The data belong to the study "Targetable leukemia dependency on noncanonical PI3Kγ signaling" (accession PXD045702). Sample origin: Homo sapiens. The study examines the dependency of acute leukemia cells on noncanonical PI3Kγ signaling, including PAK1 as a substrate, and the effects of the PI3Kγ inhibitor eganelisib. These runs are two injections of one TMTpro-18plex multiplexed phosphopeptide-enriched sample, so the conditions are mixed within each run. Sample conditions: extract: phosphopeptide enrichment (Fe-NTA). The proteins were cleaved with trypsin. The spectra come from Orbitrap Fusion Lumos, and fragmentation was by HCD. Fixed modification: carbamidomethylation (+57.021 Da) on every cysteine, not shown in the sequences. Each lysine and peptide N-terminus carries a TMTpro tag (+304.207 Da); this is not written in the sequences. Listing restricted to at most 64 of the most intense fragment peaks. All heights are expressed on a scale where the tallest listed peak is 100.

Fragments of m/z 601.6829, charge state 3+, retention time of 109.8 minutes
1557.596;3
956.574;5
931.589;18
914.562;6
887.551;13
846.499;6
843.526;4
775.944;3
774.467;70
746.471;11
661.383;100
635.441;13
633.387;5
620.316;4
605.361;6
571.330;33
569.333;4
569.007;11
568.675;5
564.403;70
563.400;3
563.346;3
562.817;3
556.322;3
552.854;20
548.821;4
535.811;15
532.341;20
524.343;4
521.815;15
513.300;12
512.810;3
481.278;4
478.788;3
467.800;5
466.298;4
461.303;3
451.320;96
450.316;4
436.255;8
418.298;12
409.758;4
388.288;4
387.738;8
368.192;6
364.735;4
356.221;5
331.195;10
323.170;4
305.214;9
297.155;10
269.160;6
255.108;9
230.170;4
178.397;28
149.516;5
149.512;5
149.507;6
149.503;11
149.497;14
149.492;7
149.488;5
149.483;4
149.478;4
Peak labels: y(1) = 451.320, y(2) = 564.403, y(3) = 635.441, b(1) = 418.298, b(2) = 532.341, b(3) = 661.383, b(4) = 774.467, b(5) = 887.551, y(5)-H3PO4 2+ = 409.758, y(6)-H3PO4 = 931.589, y(6)-H3PO4 2+ = 466.298, y(7)-H2O 2+ = 562.817, b(6)-H3PO4 = 956.574, a(3) = 633.387, a(4) = 746.471, whole tag = 305.214
Best hit: INEILS(+79.97)NALK
Match confidence: confident
Mods: phosphorylation on S6; Chemical formula: C65[13C]14H138N15[15N]4O25P; Monoisotopic mass: 1802.0200 Da; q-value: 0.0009; Source protein: Heterogeneous nuclear ribonucleoprotein M (HNRNPM, P52272); Species: Homo sapiens; Order not shown by the fragments: S6-N7